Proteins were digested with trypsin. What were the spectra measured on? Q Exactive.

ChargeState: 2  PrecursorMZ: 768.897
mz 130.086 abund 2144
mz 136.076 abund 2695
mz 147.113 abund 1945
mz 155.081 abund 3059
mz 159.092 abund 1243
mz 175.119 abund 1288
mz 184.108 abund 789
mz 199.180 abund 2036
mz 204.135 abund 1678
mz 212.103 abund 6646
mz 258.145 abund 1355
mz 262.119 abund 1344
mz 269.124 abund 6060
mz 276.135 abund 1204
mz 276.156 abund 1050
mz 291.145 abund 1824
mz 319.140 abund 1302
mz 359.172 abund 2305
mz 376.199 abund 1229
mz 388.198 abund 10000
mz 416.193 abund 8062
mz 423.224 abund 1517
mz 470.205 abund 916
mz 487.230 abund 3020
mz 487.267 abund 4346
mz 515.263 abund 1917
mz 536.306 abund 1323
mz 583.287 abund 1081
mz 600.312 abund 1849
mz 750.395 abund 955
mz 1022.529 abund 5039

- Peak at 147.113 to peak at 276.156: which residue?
  Observed 129.043, residue mass 129.043, matched to glutamate (E).

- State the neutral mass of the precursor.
  1535.779 Da. Working: subtract the proton mass 1.00728 from the m/z, then multiply by 2.

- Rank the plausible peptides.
  PGGGFVPNFQLFEK
How sure: secure

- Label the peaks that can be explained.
  130.086: y1-NH3, 147.113: y1, 155.081: b2, 184.108: a3, 212.103: b3, 258.145: y2-H2O, 262.119: int. NF, 269.124: b4, 276.135: int. FQ, 276.156: y2, 319.140: int. GGGF, 359.172: int. PNF, 388.198: a5, 416.193: b5, 423.224: y3, 487.230: int. PNFQ, 487.267: a6, 515.263: b6, 536.306: y4, 600.312: int. PNFQL, 1022.529: y8

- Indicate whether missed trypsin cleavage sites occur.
  Count: 0.

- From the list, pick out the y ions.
  y1, y2, y3, y4 and y8.